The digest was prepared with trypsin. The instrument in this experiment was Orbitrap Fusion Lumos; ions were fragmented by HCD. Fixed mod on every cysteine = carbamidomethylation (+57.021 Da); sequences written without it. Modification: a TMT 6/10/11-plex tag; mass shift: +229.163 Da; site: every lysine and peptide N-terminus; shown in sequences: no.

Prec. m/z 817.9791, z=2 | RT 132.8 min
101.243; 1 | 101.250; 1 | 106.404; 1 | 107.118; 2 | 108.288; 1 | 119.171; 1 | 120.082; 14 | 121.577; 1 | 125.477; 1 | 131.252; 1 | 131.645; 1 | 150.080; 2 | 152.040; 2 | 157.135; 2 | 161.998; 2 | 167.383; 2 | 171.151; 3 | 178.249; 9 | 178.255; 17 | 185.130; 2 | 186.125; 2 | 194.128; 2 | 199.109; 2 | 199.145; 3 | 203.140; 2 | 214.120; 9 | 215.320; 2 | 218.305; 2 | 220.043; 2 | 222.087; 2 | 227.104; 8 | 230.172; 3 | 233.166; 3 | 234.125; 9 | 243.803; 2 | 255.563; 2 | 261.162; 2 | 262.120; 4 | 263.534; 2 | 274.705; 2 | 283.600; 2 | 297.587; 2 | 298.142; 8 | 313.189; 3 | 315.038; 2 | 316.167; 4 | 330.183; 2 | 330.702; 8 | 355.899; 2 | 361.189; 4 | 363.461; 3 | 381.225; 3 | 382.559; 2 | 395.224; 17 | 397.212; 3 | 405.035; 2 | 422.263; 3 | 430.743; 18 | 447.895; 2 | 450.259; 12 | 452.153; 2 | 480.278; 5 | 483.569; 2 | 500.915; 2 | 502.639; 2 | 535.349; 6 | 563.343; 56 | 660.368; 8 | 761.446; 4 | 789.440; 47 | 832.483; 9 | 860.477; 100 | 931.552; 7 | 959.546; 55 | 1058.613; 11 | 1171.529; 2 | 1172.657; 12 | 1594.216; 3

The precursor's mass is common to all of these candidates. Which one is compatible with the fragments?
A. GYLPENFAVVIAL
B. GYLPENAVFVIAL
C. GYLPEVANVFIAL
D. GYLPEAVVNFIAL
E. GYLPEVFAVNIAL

Answer D: GYLPEAVVNFIAL. Matched b and y ions per candidate: 4 for A, 4 for B, 6 for C, 8 for D and 4 for E.

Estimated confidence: high, 99%
Marked peaks: F immonium = 120.082; internal VV-CO = 171.151; y2-H2O = 185.130; internal VN-CO = 186.125; internal PE-CO = 199.109; internal VV = 199.145; y2 = 203.140; internal VN = 214.120; internal PE = 227.104; cleaved tag = 230.172; internal FI-CO = 233.166; internal NF-CO = 234.125; internal FI = 261.162; internal NF = 262.120; internal PEA = 298.142; internal VVN = 313.189; internal VNF = 361.189; internal PEAV = 397.212; a2 = 422.263; b2 = 450.259; a3 = 535.349; b3 = 563.343; a5 = 761.446; b5 = 789.440; a6 = 832.483; b6 = 860.477; a7 = 931.552; b7 = 959.546; b8 = 1058.613; b9 = 1172.657